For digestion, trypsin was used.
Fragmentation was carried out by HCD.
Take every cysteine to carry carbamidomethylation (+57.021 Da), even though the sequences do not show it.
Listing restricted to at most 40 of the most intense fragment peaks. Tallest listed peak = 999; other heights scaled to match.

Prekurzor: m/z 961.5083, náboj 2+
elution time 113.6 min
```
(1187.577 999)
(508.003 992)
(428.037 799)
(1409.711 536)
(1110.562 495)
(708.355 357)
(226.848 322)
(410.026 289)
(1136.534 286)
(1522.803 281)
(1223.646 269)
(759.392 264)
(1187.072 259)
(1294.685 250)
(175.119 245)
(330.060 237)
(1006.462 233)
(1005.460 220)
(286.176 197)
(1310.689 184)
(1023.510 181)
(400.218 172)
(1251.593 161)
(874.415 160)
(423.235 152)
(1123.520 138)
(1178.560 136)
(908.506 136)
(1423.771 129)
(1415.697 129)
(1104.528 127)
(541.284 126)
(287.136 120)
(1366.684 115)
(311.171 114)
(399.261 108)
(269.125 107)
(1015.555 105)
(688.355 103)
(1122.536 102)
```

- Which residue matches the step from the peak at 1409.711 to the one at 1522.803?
  The two peaks differ by 113.092; this matches leucine or isoleucine (L/I), residue mass 113.084.

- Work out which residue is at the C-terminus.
  That is arginine (R).

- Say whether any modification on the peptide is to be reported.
  Nope.

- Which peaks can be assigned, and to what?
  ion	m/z
y1	175.119
y3	423.235
y7	908.506
y9	1110.562
y10	1223.646
y11	1294.685
y12	1409.711
y13	1522.803
b5	400.218
b4-H2O	311.171
internal GASA	287.136

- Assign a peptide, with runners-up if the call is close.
  IGASAIDALSDQMLITFR (confidence 99%)

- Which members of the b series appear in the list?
  b5.

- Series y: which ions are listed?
  y1, y3, y7, y9, y10, y11, y12 and y13.

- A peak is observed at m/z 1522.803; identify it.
  m/z 1522.803, ion y13, the last 13 residues (IDALSDQMLITFR), charge 1+.

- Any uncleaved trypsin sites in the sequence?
  Count: 0.